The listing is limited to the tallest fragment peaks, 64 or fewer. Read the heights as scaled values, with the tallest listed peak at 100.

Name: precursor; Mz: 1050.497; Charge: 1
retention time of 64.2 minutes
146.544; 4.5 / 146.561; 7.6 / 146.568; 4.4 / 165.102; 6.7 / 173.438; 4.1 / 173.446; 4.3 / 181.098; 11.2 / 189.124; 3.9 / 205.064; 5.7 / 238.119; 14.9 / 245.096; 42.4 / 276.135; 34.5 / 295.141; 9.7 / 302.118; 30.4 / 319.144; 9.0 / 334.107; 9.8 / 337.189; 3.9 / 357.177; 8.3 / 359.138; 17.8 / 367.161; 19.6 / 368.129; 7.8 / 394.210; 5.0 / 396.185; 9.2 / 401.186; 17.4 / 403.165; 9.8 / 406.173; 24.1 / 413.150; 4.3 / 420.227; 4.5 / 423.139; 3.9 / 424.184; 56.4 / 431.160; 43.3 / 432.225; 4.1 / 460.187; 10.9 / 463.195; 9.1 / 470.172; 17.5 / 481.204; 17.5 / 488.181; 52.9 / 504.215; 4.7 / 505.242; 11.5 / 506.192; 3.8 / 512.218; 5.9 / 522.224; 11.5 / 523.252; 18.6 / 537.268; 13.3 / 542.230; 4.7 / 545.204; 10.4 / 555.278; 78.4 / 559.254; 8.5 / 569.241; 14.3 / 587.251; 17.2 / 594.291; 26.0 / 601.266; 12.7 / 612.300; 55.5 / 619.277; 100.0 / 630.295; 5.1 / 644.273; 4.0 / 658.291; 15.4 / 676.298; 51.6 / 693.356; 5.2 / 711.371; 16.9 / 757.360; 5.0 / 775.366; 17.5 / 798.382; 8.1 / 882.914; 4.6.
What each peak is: 189.124 is y2 +GL, 522.224 is y5 +M[+15.9949]GE, 619.277 is y6 +P, 676.298 is y7 +G, 775.366 is y8 +V, 276.135 is b2 +FQ, 432.225 is b4 +VG, 357.177 is y4-H2O, 504.215 is y5-H2O, 555.278 is y6-CH4SO, 601.266 is y6-H2O, 612.300 is y7-CH4SO, 711.371 is y8-CH4SO, 757.360 is y8-H2O, 798.382 is b8-CH4SO, 302.118 is GPM[+15.9949] internal, 334.107 is M[+15.9949]GE internal, 359.138 is GPM[+15.9949]G internal, 401.186 is VGPM[+15.9949] internal, 431.160 is PM[+15.9949]GE internal, 488.181 is PM[+15.9949]GEG internal
Ranking:
  FQVGPM[+15.9949]GEGL - 99%
Modified residues: oxidation on M6
Chemical formula: C46H71N11O15S
Calculated mass: 1049.4852 Da
Intensity explained: 54%
Cleavages seen: 5 of 9
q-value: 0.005
Neutral mass: 1049.490 Da
Residues the ladder does not order: F1-Q2, M6-E8, G9-L10

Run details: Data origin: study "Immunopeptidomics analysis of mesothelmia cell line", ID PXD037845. Source organism: Homo sapiens. Undigested sample; no protease applied. Instrument used: Orbitrap Fusion.